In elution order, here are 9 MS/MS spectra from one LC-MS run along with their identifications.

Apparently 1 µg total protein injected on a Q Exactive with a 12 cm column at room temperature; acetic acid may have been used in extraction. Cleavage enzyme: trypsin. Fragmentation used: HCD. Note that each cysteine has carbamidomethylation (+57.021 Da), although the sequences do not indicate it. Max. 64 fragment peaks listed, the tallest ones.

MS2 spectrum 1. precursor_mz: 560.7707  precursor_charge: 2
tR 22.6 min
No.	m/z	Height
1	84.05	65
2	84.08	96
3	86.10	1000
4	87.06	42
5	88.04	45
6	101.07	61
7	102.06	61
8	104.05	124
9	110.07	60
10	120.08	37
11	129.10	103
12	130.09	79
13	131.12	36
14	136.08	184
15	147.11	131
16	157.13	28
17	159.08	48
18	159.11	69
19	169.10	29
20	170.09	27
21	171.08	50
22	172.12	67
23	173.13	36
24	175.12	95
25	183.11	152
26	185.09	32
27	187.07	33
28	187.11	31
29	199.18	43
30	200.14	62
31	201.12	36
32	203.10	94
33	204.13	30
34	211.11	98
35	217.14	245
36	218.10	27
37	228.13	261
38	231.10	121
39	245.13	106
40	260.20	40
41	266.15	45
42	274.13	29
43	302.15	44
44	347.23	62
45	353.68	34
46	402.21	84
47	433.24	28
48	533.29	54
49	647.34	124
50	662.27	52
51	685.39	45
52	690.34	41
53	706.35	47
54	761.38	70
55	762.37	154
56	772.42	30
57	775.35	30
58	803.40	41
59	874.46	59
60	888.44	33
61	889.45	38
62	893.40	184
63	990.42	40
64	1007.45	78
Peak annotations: 147.11 = y(1), 260.20 = y(2), 347.23 = y(3), 533.29 = y(5), 647.34 = y(6), 762.37 = y(7), 893.40 = y(8), 1007.45 = y(9), 228.13 = b(2), 129.10 = y(1)-18, 130.09 = y(1)-17, 990.42 = y(9)-17, 211.11 = b(2)-17, 200.14 = a(2), 159.08 = internal-GE-28, 173.13 = internal-SL-28, 183.11 = internal-SL-18, 187.07 = internal-GE, 201.12 = internal-SL, 84.05 = imm(E-18), 84.08 = imm(K-17), 86.10 = imm(L/I), 87.06 = imm(N), 88.04 = imm(D), 102.06 = imm(E), 104.05 = imm(M)
Proposed peptide: LNMDNGESLK
Estimated probability: 99%

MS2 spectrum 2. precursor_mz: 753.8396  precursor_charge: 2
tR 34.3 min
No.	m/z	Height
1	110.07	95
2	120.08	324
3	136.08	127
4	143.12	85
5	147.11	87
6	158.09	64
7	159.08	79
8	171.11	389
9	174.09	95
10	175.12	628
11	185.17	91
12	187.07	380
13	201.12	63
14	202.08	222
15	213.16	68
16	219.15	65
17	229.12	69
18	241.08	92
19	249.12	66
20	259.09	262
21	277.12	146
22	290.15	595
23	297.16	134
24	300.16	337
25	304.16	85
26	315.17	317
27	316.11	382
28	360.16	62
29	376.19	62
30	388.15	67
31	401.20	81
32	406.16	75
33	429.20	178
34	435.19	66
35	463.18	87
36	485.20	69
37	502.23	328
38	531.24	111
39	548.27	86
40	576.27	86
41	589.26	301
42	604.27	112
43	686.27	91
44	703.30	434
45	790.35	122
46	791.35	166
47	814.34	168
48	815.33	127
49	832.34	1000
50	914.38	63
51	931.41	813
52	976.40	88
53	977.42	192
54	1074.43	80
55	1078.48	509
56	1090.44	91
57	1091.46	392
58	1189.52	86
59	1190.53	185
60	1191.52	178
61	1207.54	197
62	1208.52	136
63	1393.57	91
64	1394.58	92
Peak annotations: 175.12 = y(1), 290.15 = y(2), 502.23 = y(4), 589.26 = y(5), 703.30 = y(6), 832.34 = y(7), 931.41 = y(8), 1078.48 = y(9), 604.27 = y(10)(2+), 171.11 = b(2), 300.16 = b(3), 429.20 = b(4), 576.27 = b(5), 158.09 = y(1)-17, 388.15 = y(3)-17, 485.20 = y(4)-17, 686.27 = y(6)-17, 814.34 = y(7)-18, 914.38 = y(8)-17, 1189.52 = y(10)-18, 143.12 = a(2), 401.20 = a(4), 548.27 = a(5), 159.08 = internal-GE-28, 174.09 = internal-NS-28, 187.07 = internal-GE, 201.12 = internal-VE-28, 202.08 = internal-NS, 229.12 = internal-VE, 241.08 = internal-EE-18, 249.12 = internal-EF-28, 259.09 = internal-EE, 277.12 = internal-EF, 316.11 = internal-GEE, 376.19 = internal-EFV, 406.16 = internal-EEF, 463.18 = internal-GEEF, 120.08 = imm(F)
Proposed peptide: LGEEFVENSPDDR
Estimated probability: 99%

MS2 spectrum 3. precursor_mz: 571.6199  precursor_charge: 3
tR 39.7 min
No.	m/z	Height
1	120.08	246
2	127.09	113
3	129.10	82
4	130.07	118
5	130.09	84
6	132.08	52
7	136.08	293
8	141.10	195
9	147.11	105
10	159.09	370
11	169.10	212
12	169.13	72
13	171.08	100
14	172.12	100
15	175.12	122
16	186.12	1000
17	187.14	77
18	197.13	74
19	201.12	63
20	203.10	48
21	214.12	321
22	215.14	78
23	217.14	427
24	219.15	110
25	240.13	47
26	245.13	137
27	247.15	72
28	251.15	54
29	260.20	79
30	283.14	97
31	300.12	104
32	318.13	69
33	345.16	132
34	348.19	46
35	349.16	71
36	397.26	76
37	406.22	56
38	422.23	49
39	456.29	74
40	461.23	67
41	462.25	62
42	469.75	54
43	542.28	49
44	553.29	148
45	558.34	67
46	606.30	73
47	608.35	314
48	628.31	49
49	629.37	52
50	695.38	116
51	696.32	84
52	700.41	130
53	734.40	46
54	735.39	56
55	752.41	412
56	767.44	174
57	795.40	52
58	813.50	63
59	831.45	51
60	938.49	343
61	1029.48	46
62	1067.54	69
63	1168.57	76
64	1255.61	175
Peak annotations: 147.11 = y(1), 260.20 = y(2), 397.26 = y(3), 608.35 = y(5), 695.38 = y(6), 348.19 = y(6)(2+), 752.41 = y(7), 938.49 = y(8), 469.75 = y(8)(2+), 1067.54 = y(9), 1168.57 = y(10), 1255.61 = y(11), 628.31 = y(11)(2+), 214.12 = b(2), 345.16 = b(3), 129.10 = y(1)-18, 130.09 = y(1)-17, 734.40 = y(7)-18, 461.23 = y(8)-17(2+), 186.12 = a(2), 201.12 = internal-IS, 217.14 = internal-MI-28, 245.13 = internal-MI, 251.15 = internal-HI, 300.12 = internal-STE-18, 318.13 = internal-STE, 349.16 = internal-PNH, 462.25 = internal-PNHI, 159.09 = imm(W)
Proposed peptide: NVMISTEWGSPNHIK
Estimated probability: 99%

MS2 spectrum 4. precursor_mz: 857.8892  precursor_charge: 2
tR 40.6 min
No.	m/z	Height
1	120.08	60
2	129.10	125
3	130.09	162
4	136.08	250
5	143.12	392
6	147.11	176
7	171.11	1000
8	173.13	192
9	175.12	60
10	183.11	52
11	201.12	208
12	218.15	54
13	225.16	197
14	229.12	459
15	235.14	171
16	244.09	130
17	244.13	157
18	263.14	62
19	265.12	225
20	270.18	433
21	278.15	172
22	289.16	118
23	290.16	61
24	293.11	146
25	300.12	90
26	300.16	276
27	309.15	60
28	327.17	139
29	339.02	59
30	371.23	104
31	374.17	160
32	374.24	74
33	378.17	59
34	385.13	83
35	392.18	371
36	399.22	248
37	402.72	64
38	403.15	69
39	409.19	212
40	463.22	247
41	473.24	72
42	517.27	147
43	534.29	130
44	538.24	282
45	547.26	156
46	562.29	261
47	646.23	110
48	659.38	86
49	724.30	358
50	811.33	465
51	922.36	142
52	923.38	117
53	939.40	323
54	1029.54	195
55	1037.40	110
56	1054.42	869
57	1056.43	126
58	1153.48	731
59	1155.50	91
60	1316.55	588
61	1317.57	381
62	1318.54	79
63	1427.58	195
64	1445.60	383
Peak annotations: 147.11 = y(1), 278.15 = y(2), 409.19 = y(3), 538.24 = y(4), 724.30 = y(6), 811.33 = y(7), 939.40 = y(8), 1054.42 = y(9), 1153.48 = y(10), 1316.55 = y(11), 1445.60 = y(12), 171.11 = b(2), 270.18 = b(3), 399.22 = b(4), 562.29 = b(5), 129.10 = y(1)-18, 130.09 = y(1)-17, 922.36 = y(8)-17, 1037.40 = y(9)-17, 1427.58 = y(12)-18, 143.12 = a(2), 371.23 = a(4), 534.29 = a(5), 201.12 = internal-VE-28, 229.12 = internal-VE, 235.14 = internal-YV-28, 244.09 = internal-DQ, 263.14 = internal-YV, 265.12 = internal-EY-28, 293.11 = internal-EY, 300.16 = internal-AVE, 374.17 = internal-VEY-18, 378.17 = internal-YVD, 392.18 = internal-VEY, 463.22 = internal-AVEY, 136.08 = imm(Y)
Proposed peptide: VAVEYVDQSGEEMMK
Estimated probability: 99%

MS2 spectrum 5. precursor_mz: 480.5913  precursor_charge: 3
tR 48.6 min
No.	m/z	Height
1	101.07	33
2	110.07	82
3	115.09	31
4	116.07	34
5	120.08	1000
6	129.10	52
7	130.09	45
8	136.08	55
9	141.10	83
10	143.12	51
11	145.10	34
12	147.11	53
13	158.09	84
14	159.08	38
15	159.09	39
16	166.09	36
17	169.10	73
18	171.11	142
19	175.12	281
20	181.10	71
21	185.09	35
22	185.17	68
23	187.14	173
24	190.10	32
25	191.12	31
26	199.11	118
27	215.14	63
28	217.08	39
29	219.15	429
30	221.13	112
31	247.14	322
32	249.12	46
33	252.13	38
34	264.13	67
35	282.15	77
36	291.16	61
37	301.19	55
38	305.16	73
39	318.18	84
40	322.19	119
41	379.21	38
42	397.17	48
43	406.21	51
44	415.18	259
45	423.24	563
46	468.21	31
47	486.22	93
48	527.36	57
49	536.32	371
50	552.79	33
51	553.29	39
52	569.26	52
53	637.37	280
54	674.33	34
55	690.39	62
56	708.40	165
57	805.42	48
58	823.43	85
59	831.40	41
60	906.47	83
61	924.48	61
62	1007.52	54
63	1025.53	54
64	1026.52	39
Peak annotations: 175.12 = y(1), 322.19 = y(2), 423.24 = y(3), 536.32 = y(4), 637.37 = y(5), 708.40 = y(6), 823.43 = y(7), 924.48 = y(8), 1025.53 = y(9), 247.14 = b(2), 318.18 = b(3), 158.09 = y(1)-17, 305.16 = y(2)-17, 406.21 = y(3)-17, 690.39 = y(6)-18, 805.42 = y(7)-18, 906.47 = y(8)-18, 1007.52 = y(9)-18, 552.79 = y(10)-18(2+), 219.15 = a(2), 141.10 = internal-AP-28, 169.10 = internal-AP, 171.11 = internal-PT-28, 181.10 = internal-PT-18, 187.14 = internal-TI-28, 199.11 = internal-PT, 215.14 = internal-TI, 217.08 = internal-TD, 221.13 = internal-TF-28, 249.12 = internal-TF, 415.18 = internal-PTTD, 486.22 = internal-PTTDA, 120.08 = imm(F), 553.29 = y(10)-18(2+)+i
Proposed peptide: VFAPTTDATITFR
Estimated probability: 99%

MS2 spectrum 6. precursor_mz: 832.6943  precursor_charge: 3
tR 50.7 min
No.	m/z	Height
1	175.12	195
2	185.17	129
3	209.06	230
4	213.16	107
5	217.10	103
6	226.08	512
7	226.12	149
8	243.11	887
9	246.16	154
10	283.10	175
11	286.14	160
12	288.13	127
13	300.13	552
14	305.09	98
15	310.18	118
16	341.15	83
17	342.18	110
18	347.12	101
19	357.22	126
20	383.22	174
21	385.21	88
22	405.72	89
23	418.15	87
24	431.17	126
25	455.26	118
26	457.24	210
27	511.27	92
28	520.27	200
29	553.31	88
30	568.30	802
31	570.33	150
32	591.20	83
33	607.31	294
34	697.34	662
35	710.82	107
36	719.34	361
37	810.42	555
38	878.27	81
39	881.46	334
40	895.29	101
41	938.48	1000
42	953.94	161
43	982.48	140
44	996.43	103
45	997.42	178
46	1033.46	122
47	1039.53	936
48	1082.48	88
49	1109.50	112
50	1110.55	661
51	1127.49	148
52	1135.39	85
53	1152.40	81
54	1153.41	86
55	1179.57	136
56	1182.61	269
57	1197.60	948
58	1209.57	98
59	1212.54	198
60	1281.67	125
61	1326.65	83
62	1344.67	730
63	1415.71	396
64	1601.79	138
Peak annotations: 175.12 = y(1), 246.16 = y(2), 383.22 = y(3), 511.27 = y(4), 568.30 = y(5), 697.34 = y(6), 810.42 = y(7), 405.72 = y(7)(2+), 881.46 = y(8), 938.48 = y(9), 1039.53 = y(10), 520.27 = y(10)(2+), 1197.60 = y(12), 1344.67 = y(13), 1415.71 = y(14), 1601.79 = y(15), 1033.46 = y(19)(2+), 1127.49 = y(21)(2+), 243.11 = b(2), 300.13 = b(3), 431.17 = b(4), 591.20 = b(5), 895.29 = b(8), 1152.40 = b(10), 1326.65 = y(13)-18, 226.08 = b(2)-17, 283.10 = b(3)-17, 878.27 = b(8)-17, 1135.39 = b(10)-17, 305.09 = internal-CGS, 347.12 = internal-CW, 418.15 = internal-CWA, 1153.41 = b(10)+i
Proposed peptide: NQGMCGSCWAFSATGALEGQHAR
Estimated probability: 99%
Looks chimeric with: LGDVVSISSAQLEYGK, 2+, precursor 833.44. Ions: 286.14 = b(3), 385.21 = b(4), 982.48 = y(9), 1182.61 = y(11), 1281.67 = y(12)

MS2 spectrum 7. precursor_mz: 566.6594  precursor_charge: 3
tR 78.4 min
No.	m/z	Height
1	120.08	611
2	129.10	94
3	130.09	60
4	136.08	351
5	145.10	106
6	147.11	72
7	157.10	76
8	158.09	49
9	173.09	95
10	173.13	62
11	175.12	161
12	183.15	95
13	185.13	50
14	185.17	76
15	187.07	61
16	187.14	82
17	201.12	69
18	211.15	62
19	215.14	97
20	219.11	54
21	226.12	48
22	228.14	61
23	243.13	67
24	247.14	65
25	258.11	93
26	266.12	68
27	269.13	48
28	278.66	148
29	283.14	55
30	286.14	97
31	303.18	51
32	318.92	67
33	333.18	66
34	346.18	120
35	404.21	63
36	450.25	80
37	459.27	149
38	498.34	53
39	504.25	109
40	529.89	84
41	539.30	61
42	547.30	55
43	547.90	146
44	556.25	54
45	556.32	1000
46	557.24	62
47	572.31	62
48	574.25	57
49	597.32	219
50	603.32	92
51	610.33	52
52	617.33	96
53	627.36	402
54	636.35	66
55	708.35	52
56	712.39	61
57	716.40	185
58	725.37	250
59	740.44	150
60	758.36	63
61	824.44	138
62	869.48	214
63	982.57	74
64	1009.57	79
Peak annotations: 175.12 = y(1), 346.18 = y(3), 459.27 = y(4), 556.32 = y(5), 278.66 = y(5)(2+), 627.36 = y(6), 740.44 = y(7), 869.48 = y(8), 982.57 = y(9), 157.10 = b(2), 286.14 = b(3), 504.25 = b(5), 603.32 = b(6), 716.40 = b(7), 158.09 = y(1)-17, 539.30 = y(5)-17, 610.33 = y(6)-17, 129.10 = a(2), 183.15 = internal-PL-28, 185.13 = internal-LA, 187.07 = internal-GE, 211.15 = internal-PL, 215.14 = internal-IE-28, 219.11 = internal-AF, 228.14 = internal-LN, 243.13 = internal-IE, 247.14 = internal-FV, 258.11 = internal-GEA, 120.08 = imm(F)
Proposed peptide: VGEAFVLIELAPLNGR
Estimated probability: 99%
Looks chimeric with: TATDNALALVQFFQR, 3+, precursor 565.63. Ions: 173.09 = b(2), 303.18 = y(2), 450.25 = y(3), 574.25 = b(6), 597.32 = y(4), 725.37 = y(5), 824.44 = y(6)

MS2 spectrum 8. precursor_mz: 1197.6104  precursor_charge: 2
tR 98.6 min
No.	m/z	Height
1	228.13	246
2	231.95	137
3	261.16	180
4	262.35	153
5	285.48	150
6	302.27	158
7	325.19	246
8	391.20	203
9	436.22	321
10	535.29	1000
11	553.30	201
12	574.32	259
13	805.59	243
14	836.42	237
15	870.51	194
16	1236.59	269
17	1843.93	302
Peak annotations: 261.16 = y(2), 574.32 = y(5), 836.42 = y(7), 1236.59 = y(11), 553.30 = b(5), 436.22 = b(4)-18, 535.29 = b(5)-18, 228.13 = internal-LN, 325.19 = internal-PLN
Proposed peptide: EPLNVLESYLGTLEFDAIENK
Estimated probability: 90%

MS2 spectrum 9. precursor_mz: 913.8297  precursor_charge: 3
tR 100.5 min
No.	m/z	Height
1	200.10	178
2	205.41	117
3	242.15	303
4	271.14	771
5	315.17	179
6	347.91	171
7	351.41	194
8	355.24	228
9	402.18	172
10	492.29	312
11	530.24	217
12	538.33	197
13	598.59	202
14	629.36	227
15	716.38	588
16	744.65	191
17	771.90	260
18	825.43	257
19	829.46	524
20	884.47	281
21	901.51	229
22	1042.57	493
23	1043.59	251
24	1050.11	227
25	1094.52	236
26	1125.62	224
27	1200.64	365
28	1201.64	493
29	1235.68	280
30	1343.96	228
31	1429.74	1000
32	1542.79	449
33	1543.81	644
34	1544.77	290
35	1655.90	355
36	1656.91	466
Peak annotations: 492.29 = y(4), 629.36 = y(5), 716.38 = y(6), 829.46 = y(7), 1042.57 = y(10), 1200.64 = y(12), 1429.74 = y(14), 1542.79 = y(15), 771.90 = y(15)(2+), 1655.90 = y(16), 271.14 = b(3), 402.18 = b(4), 530.24 = b(6), 1125.62 = y(11)-18, 825.43 = b(9)-18, 200.10 = internal-AQ, 242.15 = internal-LQ, 1201.64 = y(12)+i, 1656.91 = y(16)+i
Proposed peptide: AAQMAGLTVLQLINDGTAAALSHGIFR
Estimated probability: 90%